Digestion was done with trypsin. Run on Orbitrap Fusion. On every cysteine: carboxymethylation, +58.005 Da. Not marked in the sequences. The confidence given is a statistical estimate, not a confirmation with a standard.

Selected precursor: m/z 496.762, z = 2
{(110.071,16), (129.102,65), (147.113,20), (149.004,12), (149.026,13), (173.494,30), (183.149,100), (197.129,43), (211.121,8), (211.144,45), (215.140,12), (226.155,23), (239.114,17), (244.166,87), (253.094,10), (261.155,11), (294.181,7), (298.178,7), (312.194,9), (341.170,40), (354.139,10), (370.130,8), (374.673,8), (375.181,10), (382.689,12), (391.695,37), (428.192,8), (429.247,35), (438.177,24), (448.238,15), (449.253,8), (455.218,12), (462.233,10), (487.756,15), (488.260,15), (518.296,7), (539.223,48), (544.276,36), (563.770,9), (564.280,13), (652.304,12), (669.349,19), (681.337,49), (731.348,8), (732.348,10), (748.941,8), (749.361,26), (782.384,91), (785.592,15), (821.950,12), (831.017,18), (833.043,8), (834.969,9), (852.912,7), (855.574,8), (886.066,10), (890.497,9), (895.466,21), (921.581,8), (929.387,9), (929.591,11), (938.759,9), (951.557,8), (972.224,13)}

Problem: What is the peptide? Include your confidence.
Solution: PLTHDGQPK
How sure: 99%
Other contenders: none found

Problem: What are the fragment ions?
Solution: imm(H) = 110.07, y1-H2O = 129.10, y1 = 147.11, a2 = 183.15, internal-LT-H2O = 197.13, internal-TH-CO = 211.12, b2 = 211.14, internal-LT = 215.14, y2-H2O = 226.16, internal-TH = 239.11, y2 = 244.17, internal-HD = 253.09, b3-H2O = 294.18, b3 = 312.19, y6++ = 341.17, internal-THD = 354.14, b7++ = 375.18, y7-H2O++ = 382.69, y7++ = 391.70, y4 = 429.25, internal-HDGQ = 438.18, y8++ = 448.24, b4 = 449.25, precursor-H2O++ = 487.76, precursor-H2O++ M+1 = 488.26, y5 = 544.28, b5 = 564.28, y6 = 681.34, b7-H2O = 731.35, b7 = 749.36, y7 = 782.38, y8 = 895.47

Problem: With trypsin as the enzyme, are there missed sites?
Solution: It has none.

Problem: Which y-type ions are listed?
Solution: y1, y2, y4, y5, y6, y7 and y8.

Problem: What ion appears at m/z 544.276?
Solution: It is y5 at m/z 544.276: the last 5 residues (DGQPK), charge 1+.